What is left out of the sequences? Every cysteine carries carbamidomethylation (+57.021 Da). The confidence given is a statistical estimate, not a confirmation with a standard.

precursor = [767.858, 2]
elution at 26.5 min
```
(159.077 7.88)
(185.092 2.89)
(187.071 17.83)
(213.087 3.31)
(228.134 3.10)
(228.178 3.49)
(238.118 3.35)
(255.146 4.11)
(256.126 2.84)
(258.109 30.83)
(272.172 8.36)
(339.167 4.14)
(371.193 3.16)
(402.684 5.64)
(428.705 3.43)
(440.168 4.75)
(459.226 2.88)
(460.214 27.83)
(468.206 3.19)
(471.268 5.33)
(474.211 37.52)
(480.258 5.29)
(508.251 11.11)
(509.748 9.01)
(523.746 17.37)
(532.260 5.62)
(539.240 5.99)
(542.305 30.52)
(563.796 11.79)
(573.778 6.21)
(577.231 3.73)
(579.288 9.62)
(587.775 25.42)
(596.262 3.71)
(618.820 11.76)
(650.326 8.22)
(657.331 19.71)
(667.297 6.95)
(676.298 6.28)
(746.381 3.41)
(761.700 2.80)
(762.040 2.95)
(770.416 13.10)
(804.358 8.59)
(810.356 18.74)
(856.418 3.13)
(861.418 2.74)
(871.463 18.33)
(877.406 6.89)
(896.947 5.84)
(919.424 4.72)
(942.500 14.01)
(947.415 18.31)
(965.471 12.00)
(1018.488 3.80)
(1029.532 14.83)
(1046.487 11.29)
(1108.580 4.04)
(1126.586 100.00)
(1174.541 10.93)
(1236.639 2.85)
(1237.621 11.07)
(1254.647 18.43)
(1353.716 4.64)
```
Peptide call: LGTDDGVMEENVQK
Estimated confidence: toss-up, 60%
Next best: none close
Annotated peaks: 746.381 [y6]; 877.406 [y7]; 508.251 [y9-H2O++]
Probable co-eluting peptide: DAALHAACHVQPSATLDAAQPR (3+, m/z 767.38): 187.071 [b2]; 258.109 [b3]; 272.172 [y2]; 371.193 [b4]; 471.268 [y4]; 542.305 [y5]; 579.288 [b6]; 650.326 [b7]; 657.331 [y6]; 770.416 [y7]; 810.356 [b8]; 871.463 [y8]; 942.500 [y9]; 947.415 [b9]; 1029.532 [y10]; 1046.487 [b10]; 1126.586 [y11]; 1174.541 [b11]; 1254.647 [y12]; 1353.716 [y13]

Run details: The specimen is from Equus caballus. Ejaculates separated into seminal plasma and sperm pellet; proteins digested and analysed by Vanquish nanoLC with Orbitrap Exploris 240 in DDA mode; Sequest HT search against horse UniProt proteome, 1% FDR. Recorded for this sample: material: seminal plasma. Protease for the digest: trypsin. Dissociation method: HCD.